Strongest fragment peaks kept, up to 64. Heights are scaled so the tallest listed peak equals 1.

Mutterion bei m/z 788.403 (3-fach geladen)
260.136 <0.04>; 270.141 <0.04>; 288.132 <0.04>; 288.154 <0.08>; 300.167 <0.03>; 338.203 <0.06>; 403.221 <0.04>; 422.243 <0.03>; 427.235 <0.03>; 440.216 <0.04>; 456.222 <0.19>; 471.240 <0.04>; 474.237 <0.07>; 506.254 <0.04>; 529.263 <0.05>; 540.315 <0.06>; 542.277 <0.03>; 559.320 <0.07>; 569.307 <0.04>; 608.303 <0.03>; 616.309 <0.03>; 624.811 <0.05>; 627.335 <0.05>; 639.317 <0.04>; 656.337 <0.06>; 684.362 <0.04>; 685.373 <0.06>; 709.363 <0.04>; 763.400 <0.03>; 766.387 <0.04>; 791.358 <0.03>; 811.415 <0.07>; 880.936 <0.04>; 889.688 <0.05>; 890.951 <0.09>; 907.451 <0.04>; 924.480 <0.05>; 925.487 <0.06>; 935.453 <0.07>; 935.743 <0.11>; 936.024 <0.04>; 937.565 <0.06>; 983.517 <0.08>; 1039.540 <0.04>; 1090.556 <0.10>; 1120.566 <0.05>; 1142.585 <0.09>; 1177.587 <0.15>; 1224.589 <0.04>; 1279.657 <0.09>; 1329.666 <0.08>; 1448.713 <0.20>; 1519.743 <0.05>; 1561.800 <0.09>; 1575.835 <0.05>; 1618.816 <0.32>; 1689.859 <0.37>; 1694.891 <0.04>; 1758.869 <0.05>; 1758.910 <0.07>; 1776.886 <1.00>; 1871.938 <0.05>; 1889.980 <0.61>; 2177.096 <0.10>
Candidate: SVTWISAGLAEAGHLEGHC[+57.0215]LVR, probability 99%
Mods: carbamidomethylation on C19; Explained intensity: 63%; Cleavages seen: 13 of 21; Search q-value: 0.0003; Protein match: F-box only protein 22 (FBXO22, Q8NEZ5); Neutral mass: 2362.187 Da; Order taken from the database: S1-V2, A10-E11, L15-G17, H18-R22
Peak assignments: 1776.886 y17, 1889.980 y18, 1689.859 y16, 1618.816 y15, 1448.713 y13, 456.222 b4-H2O, 1177.587 y10, 2177.096 y20, 1561.800 y14, 288.154 b3, 983.517 y8, 474.237 b4, 656.337 b6-H2O, 1871.938 y18-H2O, 1120.566 y9, 624.811 y11²⁺, 1758.869 y17-H2O, 270.141 b3-H2O, 288.132 TW internal, 569.307 b5-H2O, 684.362 y5, 616.309 y11-NH3²⁺

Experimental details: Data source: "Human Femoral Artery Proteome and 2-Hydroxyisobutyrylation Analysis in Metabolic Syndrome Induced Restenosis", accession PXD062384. Material from Homo sapiens was analysed. The study examines how metabolic syndrome relates to restenosis after stenting in peripheral arterial disease, profiling the proteome and lysine 2-hydroxyisobutyrylation (Khib) in human femoral artery tissue. Whole-proteome and Khib-modified peptide analyses were performed on restenotic vessels from patients with and without metabolic syndrome. The digesting enzyme was trypsin. Analysis was carried out on timsTOF Pro. Fragment m/z values are singly charged equivalents where a charge could be assigned, and as recorded otherwise.